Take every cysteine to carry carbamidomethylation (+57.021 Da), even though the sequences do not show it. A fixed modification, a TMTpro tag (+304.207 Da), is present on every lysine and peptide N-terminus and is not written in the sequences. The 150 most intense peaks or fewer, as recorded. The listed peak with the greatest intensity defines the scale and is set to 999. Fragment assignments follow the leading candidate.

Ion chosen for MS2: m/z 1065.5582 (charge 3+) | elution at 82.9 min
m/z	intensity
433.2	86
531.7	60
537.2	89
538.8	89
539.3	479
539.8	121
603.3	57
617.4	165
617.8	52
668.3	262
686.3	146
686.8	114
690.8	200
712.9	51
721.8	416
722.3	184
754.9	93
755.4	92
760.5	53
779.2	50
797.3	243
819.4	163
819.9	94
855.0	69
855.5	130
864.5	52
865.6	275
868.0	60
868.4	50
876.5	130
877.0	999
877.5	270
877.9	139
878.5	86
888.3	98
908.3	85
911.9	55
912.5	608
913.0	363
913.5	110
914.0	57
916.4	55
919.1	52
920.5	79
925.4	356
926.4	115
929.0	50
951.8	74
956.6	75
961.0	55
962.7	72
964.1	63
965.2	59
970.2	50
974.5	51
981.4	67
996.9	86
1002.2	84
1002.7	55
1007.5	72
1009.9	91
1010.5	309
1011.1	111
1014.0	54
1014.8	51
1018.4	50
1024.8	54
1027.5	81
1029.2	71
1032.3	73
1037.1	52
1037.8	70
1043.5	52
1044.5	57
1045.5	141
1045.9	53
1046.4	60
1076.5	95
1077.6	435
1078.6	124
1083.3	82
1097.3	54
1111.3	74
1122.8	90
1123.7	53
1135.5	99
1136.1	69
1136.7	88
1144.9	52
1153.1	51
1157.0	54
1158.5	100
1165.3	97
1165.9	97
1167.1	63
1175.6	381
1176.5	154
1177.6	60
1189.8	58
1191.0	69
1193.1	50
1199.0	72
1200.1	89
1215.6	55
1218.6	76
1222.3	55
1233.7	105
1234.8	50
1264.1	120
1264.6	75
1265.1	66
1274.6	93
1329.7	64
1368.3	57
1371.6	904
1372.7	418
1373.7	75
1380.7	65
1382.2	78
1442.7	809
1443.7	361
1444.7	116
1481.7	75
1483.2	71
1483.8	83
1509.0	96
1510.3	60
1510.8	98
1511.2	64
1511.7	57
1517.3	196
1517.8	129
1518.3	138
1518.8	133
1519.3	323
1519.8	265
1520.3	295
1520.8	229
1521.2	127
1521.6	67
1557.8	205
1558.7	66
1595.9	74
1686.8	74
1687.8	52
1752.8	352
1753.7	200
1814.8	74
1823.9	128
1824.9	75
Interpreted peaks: 537.2 = y5, 668.3 = y6, 797.3 = y7, 925.4 = y8, 531.7 = y9^2, 1175.6 = y10, 1274.6 = y11, 1371.6 = y12, 686.3 = y12^2, 1442.7 = y13, 721.8 = y13^2, 1557.8 = y14, 1686.8 = y15, 1814.8 = y16, 1165.9 = y21^2, 433.2 = b1, 865.6 = b2, 962.7 = b3, 1077.6 = b4, 539.3 = b4^2, 1233.7 = b6, 617.4 = b6^2, 690.8 = b7^2, 1509.0 = b8, 754.9 = b8^2, 819.4 = b9^2, 1752.8 = b10, 877.0 = b10^2, 1823.9 = b11, 912.5 = b11^2, 1010.5 = b13^2, 1135.5 = b15^2, 1200.1 = b16^2, 1264.1 = b17^2, 1329.7 = b18^2, 1510.8 = b22^2, 1044.5 = y9-18, 1045.5 = y9-17, 908.3 = y16^2 or y8-17, 926.4 = y8 13C, 1078.6 = b4 13C, 1176.5 = y10 13C, 1234.8 = b6 13C, 1372.7 = y12 13C, 1443.7 = y13 13C, 1558.7 = y14 13C, 1687.8 = y15 13C, 1753.7 = b10 13C, 1824.9 = b11 13C
Proposed peptides:
* QKPDGVFQEDAPVIHQEMTGGFR (99%)
Molecular formula: C129[13C]14H222N34[15N]4O42S; Calculated mass: 3193.6476 Da; Explained intensity: 55%; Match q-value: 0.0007; Observed mass: 3193.653 Da; Residues whose order the peaks leave open: G5-V6, T19-F22

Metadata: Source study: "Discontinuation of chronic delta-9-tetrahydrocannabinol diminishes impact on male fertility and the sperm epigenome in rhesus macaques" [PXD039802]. The origin of the sample is Macaca mulatta. The sample: run type: fraction series; material: seminal fluid; mixed conditions: pre-THC, moderate THC, heavy THC and post-discontinuation samples plus pooled reference. For digestion, trypsin was used. The mass spectrometer was Orbitrap Fusion. MS2 resolution: low (0.5 m/z tolerance).